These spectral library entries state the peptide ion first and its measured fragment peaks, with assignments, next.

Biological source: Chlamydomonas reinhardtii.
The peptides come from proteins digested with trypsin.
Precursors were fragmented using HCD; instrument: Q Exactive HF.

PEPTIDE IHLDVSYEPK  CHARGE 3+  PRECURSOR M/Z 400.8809
101.060 8
103.076 7
104.053 10
110.072 17 H immonium
115.692 5
119.071 7
120.081 12
127.111 5
129.103 28 y1-H2O
130.064 9
130.086 8 y1-NH3
136.076 46 Y immonium
141.102 7
141.138 6
147.113 21 y1
149.045 8
157.134 8
158.092 6
159.091 6
166.061 20
167.056 28
170.092 6
175.119 15
183.112 7
188.071 8
197.125 5
200.139 24
201.123 20
215.085 44
221.085 18
223.107 19
223.154 9 a2
225.043 85
226.155 9 y2-H2O
234.123 9
239.095 99
240.134 10 b4²⁺
244.166 89 y2
251.151 38 b2
260.196 8
272.171 36
274.052 5
285.010 6
295.103 96
299.062 34
313.113 26
314.170 8
355.197 32 y3-H2O
364.234 12 b3
366.176 19 HLD internal
367.071 19
383.100 35
383.207 10
418.995 100
434.732 7
446.271 10
465.246 7 HLDV internal
479.266 28 b4
536.271 11 y4
573.359 10
578.331 7 b5
623.302 8 y5
817.224 8
1135.889 8
Match probability: 99%